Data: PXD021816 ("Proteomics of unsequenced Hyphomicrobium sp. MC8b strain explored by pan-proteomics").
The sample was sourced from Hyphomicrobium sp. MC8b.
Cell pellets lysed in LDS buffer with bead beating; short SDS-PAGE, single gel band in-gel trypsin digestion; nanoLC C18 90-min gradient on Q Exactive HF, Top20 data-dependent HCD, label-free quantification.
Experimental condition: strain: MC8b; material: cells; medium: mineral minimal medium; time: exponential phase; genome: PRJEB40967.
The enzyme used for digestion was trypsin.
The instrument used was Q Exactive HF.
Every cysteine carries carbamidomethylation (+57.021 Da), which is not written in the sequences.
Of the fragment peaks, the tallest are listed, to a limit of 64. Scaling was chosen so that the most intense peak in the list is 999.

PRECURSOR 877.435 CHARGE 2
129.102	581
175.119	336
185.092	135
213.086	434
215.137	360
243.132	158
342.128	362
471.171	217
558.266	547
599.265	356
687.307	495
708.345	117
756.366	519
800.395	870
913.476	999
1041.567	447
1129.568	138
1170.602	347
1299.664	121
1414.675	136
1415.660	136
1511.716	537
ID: LEPDEEKILEYGYR
Confidence in the match: confident
Competing matches: -
Calculated mass: 1752.8570 Da
Matched intensity: 88%
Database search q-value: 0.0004
From protein: Mucoidy inhibitor MuiA family protein (SAMN04488557_0880, A0A1I7MZW5)
Protein positions: 536-549
Measured neutral mass: 1752.855 Da
Order not shown by the fragments: L1-E2, Y11-Y13
Peak annotations:
- y(1), 175.119
- internal PD-CO, 185.092
- internal PD, 213.086
- a(2), 215.137
- b(2), 243.132
- internal EPD, 342.128
- internal EPDE, 471.171
- y(4), 558.266
- internal PDEEK, 599.265
- y(5), 687.307
- y(12)++, 756.366
- y(6), 800.395
- y(7), 913.476
- y(8), 1041.567
- y(9), 1170.602
- y(10), 1299.664
- y(11), 1414.675
- y(12), 1511.716